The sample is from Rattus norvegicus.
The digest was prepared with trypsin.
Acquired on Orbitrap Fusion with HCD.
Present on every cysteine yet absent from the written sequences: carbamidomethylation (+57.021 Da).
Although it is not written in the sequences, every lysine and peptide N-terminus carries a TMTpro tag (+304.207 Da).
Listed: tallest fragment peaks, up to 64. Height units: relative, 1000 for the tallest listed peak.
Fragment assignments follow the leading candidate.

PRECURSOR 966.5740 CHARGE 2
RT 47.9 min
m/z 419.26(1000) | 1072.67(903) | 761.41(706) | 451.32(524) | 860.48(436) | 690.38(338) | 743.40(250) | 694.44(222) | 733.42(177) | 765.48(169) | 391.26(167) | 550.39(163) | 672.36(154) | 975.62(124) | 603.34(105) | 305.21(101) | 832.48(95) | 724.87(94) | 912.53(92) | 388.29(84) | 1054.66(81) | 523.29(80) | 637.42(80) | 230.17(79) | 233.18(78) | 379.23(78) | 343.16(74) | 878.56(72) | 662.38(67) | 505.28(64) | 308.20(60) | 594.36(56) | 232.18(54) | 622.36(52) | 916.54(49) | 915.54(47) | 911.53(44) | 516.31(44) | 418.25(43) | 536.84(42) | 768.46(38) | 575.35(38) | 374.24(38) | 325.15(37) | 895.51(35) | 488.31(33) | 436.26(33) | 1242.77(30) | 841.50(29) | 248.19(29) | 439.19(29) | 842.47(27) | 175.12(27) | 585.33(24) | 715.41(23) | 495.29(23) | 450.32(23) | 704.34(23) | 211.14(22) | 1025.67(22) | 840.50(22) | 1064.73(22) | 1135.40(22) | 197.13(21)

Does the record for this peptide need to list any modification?
No, nothing to report.

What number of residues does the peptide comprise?
It has 14 residues.

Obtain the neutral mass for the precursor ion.
From (m/z − 1.00728) × 2 we get 1931.133 Da.

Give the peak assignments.
451.32 = y1 +K, 550.39 = y2 +V, 637.42 = y3 +S, 694.44 = y4 +G, 765.48 = y5 +A, 878.56 = y6 +L, 975.62 = y7 +P, 488.31 = y7++, 1072.67 = y8 +P, 536.84 = y8++, 1242.77 = y10 +AV, 419.26 = b1 +N, 516.31 = b2 +P, 603.34 = b3 +S, 690.38 = b4 +S, 761.41 = b5 +A, 860.48 = b6 +V, 1054.66 = y8-H2O, 585.33 = b3-H2O, 672.36 = b4-H2O, 743.40 = b5-H2O, 842.47 = b6-H2O, 391.26 = a1, 575.35 = a3, 662.38 = a4, 733.42 = a5, 832.48 = a6, 197.13 = internal VP, 211.14 = internal PL, 308.20 = internal PPL, 343.16 = internal PSSA, 379.23 = internal PPLA, 436.26 = internal PPLAG, 523.29 = internal PPLAGS, 305.21 = intact tag

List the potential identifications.
NPSSAVPPLAGSVK
ID confidence: 99%

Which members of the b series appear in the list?
b1, b2, b3, b4, b5 and b6.

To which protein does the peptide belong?
LIM domain 7 (Lmo7, A0ABK0LP56), residues 1614 to 1627 (not unique: other genes encoding it, 1).

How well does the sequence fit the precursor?
The mass error is -0.1 ppm, as the calculated m/z is 966.5741.